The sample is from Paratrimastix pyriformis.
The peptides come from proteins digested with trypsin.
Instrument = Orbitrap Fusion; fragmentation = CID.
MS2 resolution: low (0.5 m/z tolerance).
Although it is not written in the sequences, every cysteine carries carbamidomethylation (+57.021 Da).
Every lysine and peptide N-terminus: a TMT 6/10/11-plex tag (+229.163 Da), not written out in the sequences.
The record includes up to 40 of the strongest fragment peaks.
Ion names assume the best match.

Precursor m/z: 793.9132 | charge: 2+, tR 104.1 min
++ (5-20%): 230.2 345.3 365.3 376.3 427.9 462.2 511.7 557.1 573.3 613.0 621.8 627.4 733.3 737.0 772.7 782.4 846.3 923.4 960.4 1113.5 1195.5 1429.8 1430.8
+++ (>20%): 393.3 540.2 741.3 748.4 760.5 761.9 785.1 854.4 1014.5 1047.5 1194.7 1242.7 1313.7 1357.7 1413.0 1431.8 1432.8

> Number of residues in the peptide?
11 residues in total.

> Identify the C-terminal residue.
Arginine, i.e. R.

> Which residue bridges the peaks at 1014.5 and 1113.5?
That is a gap of 99.0, so it matches valine (V) (residue mass 99.1).

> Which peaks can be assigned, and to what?
345.3	y3
573.3	y5
733.3	y6
846.3	y7
960.4	y8
1047.5	y9
1194.7	y10
393.3	b1
540.2	b2
627.4	b3
741.3	b4
854.4	b5
1014.5	b6
1113.5	b7
1242.7	b8
1313.7	b9
365.3	a1
785.1	precursor-H2O++

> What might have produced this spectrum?
YFSNLCVEAVR (99%)

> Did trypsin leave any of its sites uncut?
No site was missed.

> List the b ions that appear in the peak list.
b1, b2, b3, b4, b5, b6, b7, b8 and b9.

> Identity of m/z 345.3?
The m/z 345.3 peak is y3, meaning the last 3 residues (AVR), charge 1+.